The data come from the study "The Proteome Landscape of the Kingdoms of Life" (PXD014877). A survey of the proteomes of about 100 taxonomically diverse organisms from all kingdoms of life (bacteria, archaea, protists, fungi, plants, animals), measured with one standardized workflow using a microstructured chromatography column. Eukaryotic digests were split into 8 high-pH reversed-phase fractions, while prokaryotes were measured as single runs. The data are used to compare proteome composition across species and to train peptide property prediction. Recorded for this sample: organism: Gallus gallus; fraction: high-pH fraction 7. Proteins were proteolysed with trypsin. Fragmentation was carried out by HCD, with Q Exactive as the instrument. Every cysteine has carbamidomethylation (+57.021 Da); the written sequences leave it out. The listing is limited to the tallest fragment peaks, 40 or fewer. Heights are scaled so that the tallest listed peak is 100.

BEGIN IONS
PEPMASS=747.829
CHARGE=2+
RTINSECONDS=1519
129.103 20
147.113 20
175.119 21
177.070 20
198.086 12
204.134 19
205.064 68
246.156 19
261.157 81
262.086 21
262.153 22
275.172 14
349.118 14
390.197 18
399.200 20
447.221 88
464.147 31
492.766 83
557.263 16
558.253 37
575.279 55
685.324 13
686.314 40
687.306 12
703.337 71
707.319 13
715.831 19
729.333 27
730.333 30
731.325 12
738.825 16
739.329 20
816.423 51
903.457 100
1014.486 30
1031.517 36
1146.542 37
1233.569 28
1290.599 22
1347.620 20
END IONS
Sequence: M[+15.9949]GGSDQSLQQGEGGK
Probability correct: 99%
Other contenders: none found
Matched intensity: 79%
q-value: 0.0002
From protein: Signal recognition particle 19 kDa protein (SRP19, A0A8V0XT91)
Protein positions: 122-136
Precursor neutral mass: 1493.643 Da
Stretches of unproven order: none
Assigned peaks: y1-H2O at 129.103 | y1 at 147.113 | a2 at 177.070 | b3-CH4SO at 198.086 | y2 at 204.134 | b2 at 205.064 | y3 at 261.157 | b3 at 262.086 | b4 at 349.118 | y4 at 390.197 | y5 at 447.221 | b5 at 464.147 | y6-H2O at 557.263 | y6-NH3 at 558.253 | y6 at 575.279 | y7-H2O at 685.324 | y7-NH3 at 686.314 | y7 at 703.337 | p-CH4SO^2 at 715.831 | p-H2O^2 at 738.825 | p-H2O^2 isotope at 739.329 | y8 at 816.423 | y9 at 903.457 | y10-NH3 at 1014.486 | y10 at 1031.517 | y11 at 1146.542 | y12 at 1233.569 | y13 at 1290.599 | y14 at 1347.620